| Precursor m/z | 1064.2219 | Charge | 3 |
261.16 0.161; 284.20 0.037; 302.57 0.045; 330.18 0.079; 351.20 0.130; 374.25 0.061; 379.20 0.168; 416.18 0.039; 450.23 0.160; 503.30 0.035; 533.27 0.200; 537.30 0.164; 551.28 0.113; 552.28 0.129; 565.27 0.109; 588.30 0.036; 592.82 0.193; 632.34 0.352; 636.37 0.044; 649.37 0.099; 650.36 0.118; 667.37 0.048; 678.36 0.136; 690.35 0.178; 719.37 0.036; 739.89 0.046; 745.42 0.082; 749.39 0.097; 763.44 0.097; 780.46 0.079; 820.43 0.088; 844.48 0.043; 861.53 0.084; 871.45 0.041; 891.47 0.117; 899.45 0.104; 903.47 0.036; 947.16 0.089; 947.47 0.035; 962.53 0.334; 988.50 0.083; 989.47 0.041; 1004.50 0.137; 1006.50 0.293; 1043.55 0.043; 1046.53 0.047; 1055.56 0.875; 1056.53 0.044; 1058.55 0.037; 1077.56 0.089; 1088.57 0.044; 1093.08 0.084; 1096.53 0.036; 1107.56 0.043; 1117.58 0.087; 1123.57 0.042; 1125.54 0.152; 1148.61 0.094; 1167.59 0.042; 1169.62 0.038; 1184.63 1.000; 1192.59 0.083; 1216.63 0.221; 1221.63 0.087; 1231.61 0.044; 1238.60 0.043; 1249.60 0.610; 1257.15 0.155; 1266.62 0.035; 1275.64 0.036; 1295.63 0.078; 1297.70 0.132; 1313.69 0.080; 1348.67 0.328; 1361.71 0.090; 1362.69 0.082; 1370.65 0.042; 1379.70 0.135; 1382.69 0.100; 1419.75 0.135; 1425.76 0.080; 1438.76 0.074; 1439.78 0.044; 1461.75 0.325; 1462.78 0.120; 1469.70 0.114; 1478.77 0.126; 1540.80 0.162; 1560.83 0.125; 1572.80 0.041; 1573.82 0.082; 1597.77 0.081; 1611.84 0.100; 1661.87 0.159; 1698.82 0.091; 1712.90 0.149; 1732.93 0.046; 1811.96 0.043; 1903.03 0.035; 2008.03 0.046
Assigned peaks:
y10: 1184.63
y5: 632.34
b14-NH3: 1461.75
b10: 1006.50
b12: 1216.63
y10 2+: 592.82
b13 2+: 690.35
y13: 1540.80
y23 2+: 1257.15
y15: 1712.90
b6: 678.36
b13: 1379.70
y11: 1297.70
b11 2+: 552.28
b14: 1478.77
b9: 891.47
b5: 565.27
y14: 1611.84
y11 2+: 649.37
b7: 749.39
b13-H2O: 1361.71
b8: 820.43
y22 2+: 1221.63
y19 2+: 1093.08
b10-H2O: 988.50
b13-NH3: 1362.69
y6: 745.42
y12: 1425.76
y24 2+: 1313.69
b14 2+: 739.89
y16: 1811.96
y7: 844.48
y10-NH3: 1167.59
b10-NH3: 989.47
internal TADQ: 416.18
p-NH3 3+: 1058.55
b18 2+: 947.47
y4: 503.30
Plausible peptides:
- DLAQHIAAADPLYVTADQIPNEVLEAERK: 0.99
Theoretical neutral mass: 3189.6306 Da
Precursor mass error: +4.2 ppm
Intensity explained: 44%
Bonds covered: 19 of 28
Protein's organism: Frankia alni
Observed mass: 3189.644 Da

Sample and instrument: The sample originates from Frankia alni. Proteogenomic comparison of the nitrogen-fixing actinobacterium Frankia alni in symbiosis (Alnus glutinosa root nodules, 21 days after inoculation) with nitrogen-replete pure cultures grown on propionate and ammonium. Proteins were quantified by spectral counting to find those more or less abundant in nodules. Recorded for this sample: strain: ACN14a. enzyme=trypsin. Mass spectrometer used: Q Exactive HF.